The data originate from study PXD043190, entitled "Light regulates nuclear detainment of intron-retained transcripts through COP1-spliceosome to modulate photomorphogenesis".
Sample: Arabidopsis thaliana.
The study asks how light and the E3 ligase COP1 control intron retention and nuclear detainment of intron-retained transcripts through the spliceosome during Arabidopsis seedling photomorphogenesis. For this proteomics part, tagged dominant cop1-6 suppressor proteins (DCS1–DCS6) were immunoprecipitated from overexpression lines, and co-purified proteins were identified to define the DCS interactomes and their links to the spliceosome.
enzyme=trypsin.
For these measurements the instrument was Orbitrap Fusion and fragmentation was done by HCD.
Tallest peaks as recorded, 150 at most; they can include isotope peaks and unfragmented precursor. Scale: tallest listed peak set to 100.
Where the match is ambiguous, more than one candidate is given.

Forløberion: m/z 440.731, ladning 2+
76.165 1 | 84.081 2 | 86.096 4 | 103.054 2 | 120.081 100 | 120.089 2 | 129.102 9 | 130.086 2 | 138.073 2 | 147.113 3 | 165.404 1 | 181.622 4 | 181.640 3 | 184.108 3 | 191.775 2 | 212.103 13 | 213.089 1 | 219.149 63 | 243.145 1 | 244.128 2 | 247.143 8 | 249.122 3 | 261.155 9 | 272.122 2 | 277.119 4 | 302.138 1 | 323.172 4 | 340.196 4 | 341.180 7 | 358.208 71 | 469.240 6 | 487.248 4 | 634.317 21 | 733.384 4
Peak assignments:
ion	m/z
imm F	120.081
y3	358.208
a2	219.149
y5	634.317
int. PN	212.103
y2	261.155
y1-H2O	129.102
b2	247.143
y3-NH3	341.180
y4-H2O	469.240
y6	733.384
y4	487.248
int. FE	277.119
y3-H2O	340.196
y1	147.113
int. FE-CO	249.122
int. PN-CO	184.108
y1-NH3	130.086
y4^2+	244.128
imm K-NH3	84.081
y2-H2O	243.145
Leading candidate: FVFEPNK
Confidence: 99%
Other possibilities: none close
Modified residues: none; Theoretical neutral mass: 879.4491 Da; Share of listed intensity explained: 92%; Backbone bonds with an ion: 6 of 6; Neutral mass: 879.447 Da; Stretches of unproven order: none